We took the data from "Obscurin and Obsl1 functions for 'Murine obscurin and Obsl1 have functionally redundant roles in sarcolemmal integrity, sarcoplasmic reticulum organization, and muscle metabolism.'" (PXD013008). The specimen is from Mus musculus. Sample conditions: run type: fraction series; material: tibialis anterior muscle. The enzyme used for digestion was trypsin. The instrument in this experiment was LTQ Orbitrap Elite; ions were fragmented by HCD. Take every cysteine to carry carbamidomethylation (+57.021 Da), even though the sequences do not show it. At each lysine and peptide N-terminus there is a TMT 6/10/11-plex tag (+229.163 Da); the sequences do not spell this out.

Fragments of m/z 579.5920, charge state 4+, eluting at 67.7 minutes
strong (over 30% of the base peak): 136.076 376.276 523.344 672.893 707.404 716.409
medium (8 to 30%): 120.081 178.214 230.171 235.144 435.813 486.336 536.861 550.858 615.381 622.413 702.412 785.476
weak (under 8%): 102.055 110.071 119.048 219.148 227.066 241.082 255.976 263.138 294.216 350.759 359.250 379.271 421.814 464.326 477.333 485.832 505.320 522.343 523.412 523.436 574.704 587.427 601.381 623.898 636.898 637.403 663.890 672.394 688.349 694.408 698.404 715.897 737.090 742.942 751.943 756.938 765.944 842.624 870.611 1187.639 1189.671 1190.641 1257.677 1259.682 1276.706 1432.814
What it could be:
#1 KLGLTEEDSVYVFK [99%]
Calculated monoisotopic mass: 2314.3393 Da
Explained intensity: 82%
Source protein: Calsequestrin-1 (Casq1, O09165)
Organism: Mus musculus
Measured neutral mass: 2314.339 Da
Labelled peaks:
b8++ 672.893
y2+ 523.344
imm. Y 136.076
b9++ 716.409
b9-H2O++ 707.404
y1+ 376.276
y3+ 622.413
b6++ 550.858
b7++ 615.381
int. VY-CO 235.144
intact tag 230.171
y4+ 785.476
b4++ 435.813
imm. F 120.081
b5++ 486.336
b3++ 379.271
b10-H2O++ 756.938
b10++ 765.944
b5-H2O++ 477.333
b1+ 587.427
b8-H2O++ 663.890
b4+ 870.611
b2++ 350.759
int. VY 263.138
b1++ 294.216
imm. E 102.055
a4+ 842.624
y1-NH3+ 359.250